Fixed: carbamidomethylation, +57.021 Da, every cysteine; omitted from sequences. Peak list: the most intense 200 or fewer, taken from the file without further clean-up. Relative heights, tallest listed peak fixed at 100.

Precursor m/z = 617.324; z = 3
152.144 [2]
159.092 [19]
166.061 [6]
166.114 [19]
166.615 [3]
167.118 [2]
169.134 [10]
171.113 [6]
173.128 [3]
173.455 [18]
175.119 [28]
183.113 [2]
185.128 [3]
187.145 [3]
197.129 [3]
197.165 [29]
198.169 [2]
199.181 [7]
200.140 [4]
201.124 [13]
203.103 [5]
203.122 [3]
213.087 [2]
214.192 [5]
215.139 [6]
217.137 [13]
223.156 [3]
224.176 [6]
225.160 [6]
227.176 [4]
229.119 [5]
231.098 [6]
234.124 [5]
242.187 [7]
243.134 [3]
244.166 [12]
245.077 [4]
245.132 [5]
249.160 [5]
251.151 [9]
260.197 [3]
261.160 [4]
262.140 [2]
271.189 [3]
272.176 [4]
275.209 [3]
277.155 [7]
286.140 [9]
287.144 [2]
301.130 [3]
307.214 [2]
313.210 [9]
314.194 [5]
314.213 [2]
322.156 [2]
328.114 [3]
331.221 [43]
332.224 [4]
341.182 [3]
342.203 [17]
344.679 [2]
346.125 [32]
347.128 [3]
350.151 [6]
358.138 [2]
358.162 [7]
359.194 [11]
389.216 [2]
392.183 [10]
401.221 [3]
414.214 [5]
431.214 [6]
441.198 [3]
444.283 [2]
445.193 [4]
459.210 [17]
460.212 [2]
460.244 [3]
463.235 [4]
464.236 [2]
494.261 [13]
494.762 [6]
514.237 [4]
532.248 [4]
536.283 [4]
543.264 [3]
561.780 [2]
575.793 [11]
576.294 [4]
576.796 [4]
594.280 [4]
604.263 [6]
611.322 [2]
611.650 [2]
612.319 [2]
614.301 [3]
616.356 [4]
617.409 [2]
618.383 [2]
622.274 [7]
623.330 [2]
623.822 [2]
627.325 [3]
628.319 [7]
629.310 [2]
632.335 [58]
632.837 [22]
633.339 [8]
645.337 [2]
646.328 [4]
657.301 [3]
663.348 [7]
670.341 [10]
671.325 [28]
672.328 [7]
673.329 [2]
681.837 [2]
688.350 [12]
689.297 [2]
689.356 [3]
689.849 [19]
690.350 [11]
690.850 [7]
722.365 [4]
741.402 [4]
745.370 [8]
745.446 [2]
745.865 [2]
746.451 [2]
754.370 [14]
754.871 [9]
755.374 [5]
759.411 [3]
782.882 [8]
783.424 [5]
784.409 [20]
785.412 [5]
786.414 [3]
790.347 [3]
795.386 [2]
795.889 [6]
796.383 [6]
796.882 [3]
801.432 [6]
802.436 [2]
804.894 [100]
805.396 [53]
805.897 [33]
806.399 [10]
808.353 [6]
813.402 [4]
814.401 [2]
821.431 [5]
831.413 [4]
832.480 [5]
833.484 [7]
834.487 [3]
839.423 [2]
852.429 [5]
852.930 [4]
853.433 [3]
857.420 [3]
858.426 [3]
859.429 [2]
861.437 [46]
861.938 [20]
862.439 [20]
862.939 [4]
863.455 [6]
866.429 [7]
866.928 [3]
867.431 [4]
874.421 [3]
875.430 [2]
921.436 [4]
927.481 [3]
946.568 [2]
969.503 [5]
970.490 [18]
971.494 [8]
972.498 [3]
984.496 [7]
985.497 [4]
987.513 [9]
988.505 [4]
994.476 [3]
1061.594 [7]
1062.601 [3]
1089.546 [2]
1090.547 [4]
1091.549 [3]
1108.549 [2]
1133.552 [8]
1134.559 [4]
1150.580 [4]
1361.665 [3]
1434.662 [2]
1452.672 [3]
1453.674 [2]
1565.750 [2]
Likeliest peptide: KITEDLYWIGANDRR
Match confidence: confident, 99%
Runners-up: none
Modified residues: none
Elemental formula: C82H128N24O25
Theoretical neutral mass: 1848.9482 Da
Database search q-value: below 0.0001
Taxon: Fusobacterium nucleatum
Fragment ions:
m/z 159.092: immonium W
m/z 166.114: y2^2+
m/z 166.615: y2^2+ isotope
m/z 171.113: int IG
m/z 175.119: y1
m/z 187.145: int IT-CO
m/z 197.129: int IT-H2O
m/z 201.124: int DL-CO
m/z 203.103: int TE-CO
m/z 213.087: int TE-H2O
m/z 214.192: a2
m/z 215.139: int IT
m/z 224.176: b2-H2O
m/z 225.160: b2-NH3
m/z 229.119: int DL
m/z 231.098: int TE
m/z 242.187: b2
m/z 245.077: int ED
m/z 249.160: int LY-CO
m/z 277.155: int LY
m/z 313.210: y2-H2O
m/z 314.194: y2-NH3
m/z 314.213: y2-H2O isotope
m/z 322.156: int YW-CO
m/z 328.114: int TED-H2O
m/z 331.221: y2
m/z 332.224: y2 isotope
m/z 344.679: y6^2+
m/z 346.125: int TED
m/z 347.128: int TED isotope
m/z 350.151: int YW
m/z 358.138: int GAND
m/z 358.162: int EDL
m/z 392.183: int DLY
m/z 401.221: y7^2+
m/z 459.210: int ITED
m/z 460.212: int ITED isotope
m/z 463.235: int LYW
m/z 464.236: int LYW isotope
m/z 494.261: y8^2+
m/z 494.762: y8^2+ isotope
m/z 543.264: y4-NH3
m/z 575.793: y9^2+
m/z 576.294: y9^2+ isotope
m/z 576.796: y9^2+ 2nd isotope
m/z 611.322: precursor-H2O^3+
m/z 611.650: precursor-NH3^3+
m/z 614.301: y5-NH3
m/z 623.330: y10-H2O^2+
m/z 623.822: y10-NH3^2+
m/z 632.335: y10^2+
m/z 632.837: y10^2+ isotope
m/z 633.339: y10^2+ 2nd isotope
m/z 670.341: y6-H2O
m/z 671.325: y6-NH3
m/z 672.328: y6-NH3 isotope
m/z 673.329: y6-NH3 2nd isotope
m/z 688.350: y6
m/z 689.356: y6 isotope
m/z 689.849: y11^2+
m/z 690.350: y11^2+ isotope
m/z 690.850: y11^2+ 2nd isotope
m/z 745.370: y12-H2O^2+
m/z 745.865: y12-H2O^2+ isotope
m/z 754.370: y12^2+
m/z 754.871: y12^2+ isotope
m/z 755.374: y12^2+ 2nd isotope
m/z 783.424: y7-H2O
m/z 784.409: y7-NH3
m/z 785.412: y7-NH3 isotope
m/z 786.414: y7-NH3 2nd isotope
m/z 795.889: y13-H2O^2+
m/z 796.383: y13-H2O^2+ isotope
m/z 796.882: y13-H2O^2+ 2nd isotope
m/z 801.432: y7
m/z 802.436: y7 isotope
m/z 804.894: y13^2+
m/z 805.396: y13^2+ isotope
m/z 805.897: y13^2+ 2nd isotope
m/z 806.399: y13^2+ 3rd isotope
m/z 852.429: y14-H2O^2+
m/z 852.930: y14-H2O^2+ isotope
m/z 853.433: y14-H2O^2+ 2nd isotope
m/z 861.437: y14^2+
m/z 861.938: y14^2+ isotope
m/z 862.439: y14^2+ 2nd isotope
m/z 862.939: y14^2+ 3rd isotope
m/z 863.455: b7
m/z 969.503: y8-H2O
m/z 970.490: y8-NH3
m/z 971.494: y8-NH3 isotope
m/z 972.498: y8-NH3 2nd isotope
m/z 987.513: y8
m/z 1133.552: y9-NH3
m/z 1134.559: y9-NH3 isotope
m/z 1150.580: y9
m/z 1361.665: y11-NH3

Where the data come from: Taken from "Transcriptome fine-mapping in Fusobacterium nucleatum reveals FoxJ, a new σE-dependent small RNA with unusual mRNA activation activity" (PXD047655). The sample derives from Fusobacterium nucleatum subsp. nucleatum ATCC 23726. Conditions of this sample: strain: ATCC 23726; material: cells; genome: NZ_CP028109.1. Proteolytic enzyme: trypsin. Fragment spectra were generated by HCD and measured on Orbitrap Fusion.